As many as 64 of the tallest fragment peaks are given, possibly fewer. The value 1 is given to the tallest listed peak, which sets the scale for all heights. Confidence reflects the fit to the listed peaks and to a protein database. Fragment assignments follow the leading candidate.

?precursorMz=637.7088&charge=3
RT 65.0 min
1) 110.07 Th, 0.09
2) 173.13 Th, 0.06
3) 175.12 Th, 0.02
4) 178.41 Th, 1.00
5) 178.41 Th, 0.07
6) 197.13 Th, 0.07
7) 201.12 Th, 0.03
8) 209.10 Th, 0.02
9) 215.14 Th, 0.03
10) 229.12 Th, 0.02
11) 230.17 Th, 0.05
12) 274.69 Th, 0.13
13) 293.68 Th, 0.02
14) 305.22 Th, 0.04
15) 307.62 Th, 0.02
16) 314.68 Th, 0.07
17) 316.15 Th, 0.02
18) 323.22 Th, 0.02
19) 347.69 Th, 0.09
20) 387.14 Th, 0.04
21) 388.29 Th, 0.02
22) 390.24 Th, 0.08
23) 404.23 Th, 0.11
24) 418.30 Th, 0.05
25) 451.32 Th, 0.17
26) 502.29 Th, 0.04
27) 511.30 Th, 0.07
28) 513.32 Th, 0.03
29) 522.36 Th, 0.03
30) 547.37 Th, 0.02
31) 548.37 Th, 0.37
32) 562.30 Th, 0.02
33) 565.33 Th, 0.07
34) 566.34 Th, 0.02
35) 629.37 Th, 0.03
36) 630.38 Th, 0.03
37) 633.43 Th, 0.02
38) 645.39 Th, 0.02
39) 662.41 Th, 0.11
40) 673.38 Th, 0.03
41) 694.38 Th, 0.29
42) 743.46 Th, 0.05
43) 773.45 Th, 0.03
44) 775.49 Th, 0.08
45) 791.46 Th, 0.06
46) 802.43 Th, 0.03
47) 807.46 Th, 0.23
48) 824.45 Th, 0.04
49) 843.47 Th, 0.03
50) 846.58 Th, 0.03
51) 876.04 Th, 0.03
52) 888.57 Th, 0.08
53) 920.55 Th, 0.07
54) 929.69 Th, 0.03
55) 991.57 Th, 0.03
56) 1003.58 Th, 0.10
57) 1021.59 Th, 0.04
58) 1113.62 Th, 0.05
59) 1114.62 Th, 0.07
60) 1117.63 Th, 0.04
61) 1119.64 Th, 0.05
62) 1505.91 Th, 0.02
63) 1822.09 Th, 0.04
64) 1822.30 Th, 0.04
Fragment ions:
* 548.37 = y2
* 694.38 = b3
* 807.46 = b4
* 451.32 = y1
* 274.69 = y2++
* 662.41 = y3
* 1003.58 = b6-H2O
* 920.55 = b5
* 565.33 = b2
* 791.46 = y4
* 743.46 = b4-CH4SO
* 418.30 = b1
* 1021.59 = b6
* 305.22 = cleaved tag
* 630.38 = b3-CH4SO
* 773.45 = y4-H2O
* 991.57 = y6
* 645.39 = y3-NH3
Proposed sequence: (tmtpro)-LM(ox)EIITVENPK(tmtpro)
ID confidence: confident, 99%
Not ruled out: none close
Modifications: a TMTpro tag on the N-terminus, oxidation on M2 and a TMTpro tag on K11
Formula: C73[13C]14H149N15[15N]4O25S
Error: +0.1 ppm
Intensity explained: 39%
Taxon: Homo sapiens
Observed mass: 1910.105 Da
Order not fixed by the main ion series: none

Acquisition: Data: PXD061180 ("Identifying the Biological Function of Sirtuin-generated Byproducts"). The analysed material came from Homo sapiens. Recorded for this sample: strain: HCT116; material: cell lysate; extract: soluble fraction after 48-58 °C heat gradient; multiplexed treatments: water control, O-acetyl-ADP-ribose, ADP-ribose, nicotinamide, NAD, AMP (1 mM each). Proteolysis was carried out with trypsin. Acquisition details: instrument Orbitrap Fusion Lumos, fragmentation HCD.